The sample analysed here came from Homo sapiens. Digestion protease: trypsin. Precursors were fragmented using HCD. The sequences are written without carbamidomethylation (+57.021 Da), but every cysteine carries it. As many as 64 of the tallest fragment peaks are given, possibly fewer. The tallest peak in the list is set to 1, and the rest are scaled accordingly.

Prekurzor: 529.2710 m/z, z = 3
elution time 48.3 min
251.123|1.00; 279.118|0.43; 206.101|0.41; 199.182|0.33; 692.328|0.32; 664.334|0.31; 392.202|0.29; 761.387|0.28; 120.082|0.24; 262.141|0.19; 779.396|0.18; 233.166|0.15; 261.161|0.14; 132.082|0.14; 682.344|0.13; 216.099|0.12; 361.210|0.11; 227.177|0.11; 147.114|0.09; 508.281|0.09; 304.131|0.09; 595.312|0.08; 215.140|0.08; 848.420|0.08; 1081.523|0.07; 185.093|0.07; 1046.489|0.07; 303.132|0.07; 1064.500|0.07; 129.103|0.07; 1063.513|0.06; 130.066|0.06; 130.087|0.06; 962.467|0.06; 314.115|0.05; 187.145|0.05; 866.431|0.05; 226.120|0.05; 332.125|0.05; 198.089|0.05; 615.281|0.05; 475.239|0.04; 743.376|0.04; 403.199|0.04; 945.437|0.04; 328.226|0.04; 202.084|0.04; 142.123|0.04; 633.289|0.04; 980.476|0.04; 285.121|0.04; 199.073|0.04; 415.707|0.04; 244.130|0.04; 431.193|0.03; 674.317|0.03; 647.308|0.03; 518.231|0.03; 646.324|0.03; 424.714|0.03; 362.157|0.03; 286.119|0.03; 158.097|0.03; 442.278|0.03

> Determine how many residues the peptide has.
A total of 14 residues.

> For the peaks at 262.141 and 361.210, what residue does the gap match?
The two peaks differ by 99.069; this matches valine (V), residue mass 99.068.

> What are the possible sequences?
MFLITNSPSSFVDK - 99%

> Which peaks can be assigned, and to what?
120.082 imm. F, 129.103 y1-H2O, 130.087 y1-NH3, 147.114 y1, 185.093 int(SP), 187.145 int(IT-CO), 198.089 int(TN-H2O), 199.182 int(LI-CO), 202.084 int(NS), 215.140 int(IT), 216.099 int(TN), 227.177 int(LI), 233.166 int(FL-CO), 244.130 y2-H2O, 251.123 a2, 261.161 int(FL), 262.141 y2, 279.118 b2, 285.121 int(TNS-H2O), 303.132 int(TNS), 328.226 int(LIT), 361.210 y3, 392.202 b3, 424.714 y8-H2O 2+, 508.281 y4, 595.312 y5, 633.289 int(PSSFVD), 664.334 y6-H2O, 682.344 y6, 761.387 y7-H2O, 779.396 y7, 848.420 y8-H2O, 866.431 y8, 962.467 y9-H2O, 980.476 y9, 1063.513 y10-H2O, 1064.500 y10-NH3, 1081.523 y10

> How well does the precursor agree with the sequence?
theoretical_mz=529.2692; error=+3.4 ppm.